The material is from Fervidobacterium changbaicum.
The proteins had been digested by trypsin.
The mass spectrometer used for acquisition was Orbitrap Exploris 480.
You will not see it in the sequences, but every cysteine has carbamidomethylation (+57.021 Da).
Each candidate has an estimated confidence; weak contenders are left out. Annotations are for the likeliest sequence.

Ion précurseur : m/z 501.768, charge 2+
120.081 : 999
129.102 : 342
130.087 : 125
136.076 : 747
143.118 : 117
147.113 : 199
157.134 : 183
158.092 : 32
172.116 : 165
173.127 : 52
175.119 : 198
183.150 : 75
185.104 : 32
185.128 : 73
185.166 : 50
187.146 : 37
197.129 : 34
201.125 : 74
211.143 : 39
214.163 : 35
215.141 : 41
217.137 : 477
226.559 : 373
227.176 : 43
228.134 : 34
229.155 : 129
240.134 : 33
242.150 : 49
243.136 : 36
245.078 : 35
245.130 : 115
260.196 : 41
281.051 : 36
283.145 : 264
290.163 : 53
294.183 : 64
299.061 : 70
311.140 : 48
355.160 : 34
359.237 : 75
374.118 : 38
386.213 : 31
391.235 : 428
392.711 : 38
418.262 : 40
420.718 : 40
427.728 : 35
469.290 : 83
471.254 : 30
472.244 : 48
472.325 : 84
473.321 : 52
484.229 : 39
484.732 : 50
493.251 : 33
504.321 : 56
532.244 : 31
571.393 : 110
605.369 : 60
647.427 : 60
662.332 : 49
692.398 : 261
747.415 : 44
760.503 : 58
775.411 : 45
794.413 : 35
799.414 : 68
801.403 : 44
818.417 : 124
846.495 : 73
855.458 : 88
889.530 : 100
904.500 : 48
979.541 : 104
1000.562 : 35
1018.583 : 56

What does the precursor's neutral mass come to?
The neutral mass is 1001.521 Da, from (m/z − 1.00728) × 2.

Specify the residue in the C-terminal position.
K (lysine).

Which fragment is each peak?
immonium F (120.081), y1-H2O (129.102), y1-NH3 (130.087), immonium Y (136.076), y1 (147.113), internal LP-CO (183.150), internal TL-CO (187.146), internal TL-H2O (197.129), internal LP (211.143), internal TL (215.141), internal PF (245.130), a2 (283.145), y2 (294.183), b2 (311.140), y3 (391.235), prec-NH3²⁺ (493.251), y4 (504.321), y5 (605.369), y6 (692.398), y7 (855.458)

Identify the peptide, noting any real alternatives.
FYSTLPFK (99%)

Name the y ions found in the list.
y1, y2, y3, y4, y5, y6 and y7.

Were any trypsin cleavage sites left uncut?
No.